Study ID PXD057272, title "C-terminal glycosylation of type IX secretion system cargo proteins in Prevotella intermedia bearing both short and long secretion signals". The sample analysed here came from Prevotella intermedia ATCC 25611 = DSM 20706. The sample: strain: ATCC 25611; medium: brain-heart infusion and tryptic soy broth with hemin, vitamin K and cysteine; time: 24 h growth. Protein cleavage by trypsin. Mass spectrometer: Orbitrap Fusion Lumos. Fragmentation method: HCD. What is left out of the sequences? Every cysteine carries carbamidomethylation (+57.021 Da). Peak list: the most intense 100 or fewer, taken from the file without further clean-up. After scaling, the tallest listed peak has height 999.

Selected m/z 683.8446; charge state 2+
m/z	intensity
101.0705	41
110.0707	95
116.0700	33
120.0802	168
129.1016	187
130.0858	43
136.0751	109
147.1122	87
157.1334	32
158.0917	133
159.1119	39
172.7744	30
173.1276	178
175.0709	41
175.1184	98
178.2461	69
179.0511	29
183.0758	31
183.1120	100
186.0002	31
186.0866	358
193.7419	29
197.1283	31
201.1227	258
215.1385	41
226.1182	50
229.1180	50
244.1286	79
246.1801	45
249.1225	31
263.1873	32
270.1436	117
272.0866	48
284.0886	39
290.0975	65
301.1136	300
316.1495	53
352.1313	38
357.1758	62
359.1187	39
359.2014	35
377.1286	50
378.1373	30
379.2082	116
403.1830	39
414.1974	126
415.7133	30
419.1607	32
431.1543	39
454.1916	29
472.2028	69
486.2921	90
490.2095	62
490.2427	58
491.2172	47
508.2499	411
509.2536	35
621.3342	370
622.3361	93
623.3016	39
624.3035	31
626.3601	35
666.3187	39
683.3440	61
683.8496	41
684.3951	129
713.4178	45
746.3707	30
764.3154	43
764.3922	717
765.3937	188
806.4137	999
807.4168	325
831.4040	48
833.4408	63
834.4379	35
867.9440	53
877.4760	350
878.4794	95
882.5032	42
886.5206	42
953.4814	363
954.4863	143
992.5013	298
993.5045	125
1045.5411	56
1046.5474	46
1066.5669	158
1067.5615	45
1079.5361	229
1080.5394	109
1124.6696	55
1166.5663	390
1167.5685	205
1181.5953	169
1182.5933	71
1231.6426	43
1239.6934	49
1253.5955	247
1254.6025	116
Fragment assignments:
m/z 764.39: y6
m/z 508.25: y4
m/z 1166.57: y10
m/z 621.33: y5
m/z 877.48: y7
m/z 992.50: y8
m/z 201.12: b2
m/z 1253.60: y11
m/z 1079.54: y9
m/z 1167.57: y10 isotope
m/z 765.39: y6 isotope
m/z 173.13: a2
m/z 120.08: imm F
m/z 158.09: y1-NH3
m/z 993.50: y8 isotope
m/z 270.14: b3-H2O
m/z 379.21: y3
m/z 1254.60: y11 isotope
m/z 1080.54: y9 isotope
m/z 183.11: b2-H2O
m/z 175.12: y1
m/z 878.48: y7 isotope
m/z 622.34: y5 isotope
m/z 472.20: b5-H2O
m/z 290.10: int. SSD
m/z 357.18: b4-H2O
m/z 490.21: b5
m/z 490.24: y4-H2O
m/z 316.15: int. SDI
m/z 377.13: int. SSSD
m/z 229.12: int. DI
m/z 272.09: int. SSD-H2O
m/z 175.07: int. SS
m/z 683.85: precursor++
m/z 403.18: int. SSDI
m/z 509.25: y4 isotope
Peptide call: LSSSDIE(me)IEGFR
Match confidence: strong
Modified residues: methylation on E7
Elemental formula: C59H95N15O22
Calculated mass: 1365.6776 Da
Precursor mass error: -2.2 ppm
Explained intensity: 50%
Bonds covered: 10 of 11
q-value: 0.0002
Order taken from the database: G10-F11